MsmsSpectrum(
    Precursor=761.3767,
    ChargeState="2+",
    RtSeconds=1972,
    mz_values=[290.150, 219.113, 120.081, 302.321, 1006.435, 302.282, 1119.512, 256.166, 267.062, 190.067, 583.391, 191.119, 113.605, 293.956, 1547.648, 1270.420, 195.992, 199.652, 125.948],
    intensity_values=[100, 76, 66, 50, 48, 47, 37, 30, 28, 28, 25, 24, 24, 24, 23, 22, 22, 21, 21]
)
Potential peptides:
#1 FAALLGDENTEVDK (90%)
Chemical formula: C66H104N16O25 | Matched intensity: 53% | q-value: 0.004
Annotation: 1006.435 = y9 | 1119.512 = y10 | 219.113 = b2 | 290.150 = b3 | 191.119 = a2 | 256.166 = int. AAL | 120.081 = immonium F

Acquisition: The study covers Hordeum vulgare and Rhizopus arrhizus. The sample: treatment: solid-state fermentation with Rhizopus oryzae; material: brewer's spent grain. Proteins were proteolysed with trypsin. Note that the data were acquired on Q Exactive HF with HCD fragmentation.